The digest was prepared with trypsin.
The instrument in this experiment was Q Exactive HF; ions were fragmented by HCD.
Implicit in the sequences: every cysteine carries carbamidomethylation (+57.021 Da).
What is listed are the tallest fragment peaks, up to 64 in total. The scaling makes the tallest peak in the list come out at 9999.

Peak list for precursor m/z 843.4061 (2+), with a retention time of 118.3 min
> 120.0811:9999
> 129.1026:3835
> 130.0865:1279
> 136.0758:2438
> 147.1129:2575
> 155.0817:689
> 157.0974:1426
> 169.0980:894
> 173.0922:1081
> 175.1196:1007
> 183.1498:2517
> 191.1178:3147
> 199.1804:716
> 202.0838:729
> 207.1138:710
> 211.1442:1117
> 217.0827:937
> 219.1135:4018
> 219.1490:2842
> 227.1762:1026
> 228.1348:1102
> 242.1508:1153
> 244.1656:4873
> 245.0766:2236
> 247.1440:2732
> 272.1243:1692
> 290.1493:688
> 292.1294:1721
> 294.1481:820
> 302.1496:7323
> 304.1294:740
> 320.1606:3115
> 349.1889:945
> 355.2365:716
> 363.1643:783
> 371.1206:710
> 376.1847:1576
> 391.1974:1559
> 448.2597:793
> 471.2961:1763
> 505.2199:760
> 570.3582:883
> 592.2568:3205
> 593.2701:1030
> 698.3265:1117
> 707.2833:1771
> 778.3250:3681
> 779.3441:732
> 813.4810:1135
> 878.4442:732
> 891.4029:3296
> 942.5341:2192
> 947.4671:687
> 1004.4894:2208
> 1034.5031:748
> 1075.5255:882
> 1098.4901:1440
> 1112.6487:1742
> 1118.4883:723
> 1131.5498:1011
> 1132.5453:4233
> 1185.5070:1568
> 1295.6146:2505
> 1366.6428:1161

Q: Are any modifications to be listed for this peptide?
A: No.

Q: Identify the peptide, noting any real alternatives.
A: ATFAYGAILADSENDK
Probability correct: 0.99

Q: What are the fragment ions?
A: 147.1129 y1; 376.1847 y3; 505.2199 y4; 592.2568 y5; 707.2833 y6; 778.3250 y7; 891.4029 y8; 1004.4894 y9; 1075.5255 y10; 1132.5453 y11; 1295.6146 y12; 1366.6428 y13; 173.0922 b2; 320.1606 b3; 391.1974 b4; 129.1026 y1-H2O; 130.0865 y1-NH3; 155.0817 b2-H2O; 302.1496 b3-H2O; 593.2701 b6-H2O; 191.1178 int(FA-CO); 199.1804 int(IL-CO); 217.0827 int(SE); 219.1135 int(FA); 227.1762 int(IL); 242.1508 int(GAI); 292.1294 int(AYG); 355.2365 int(GAIL); 363.1643 int(AYGA); 120.0811 Imm-F; 136.0758 Imm-Y

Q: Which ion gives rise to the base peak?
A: At m/z 120.0811 the ion is Imm-F, which denotes the immonium ion of phenylalanine.

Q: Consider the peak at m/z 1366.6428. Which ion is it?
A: The ion y13 accounts for m/z 1366.6428: the last 13 residues (AYGAILADSENDK), charge 1+.

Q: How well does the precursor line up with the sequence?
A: A theoretical m/z of 843.4045 puts the error at +1.9 ppm.

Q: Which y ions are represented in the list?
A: y1, y3, y4, y5, y6, y7, y8, y9, y10, y11, y12 and y13.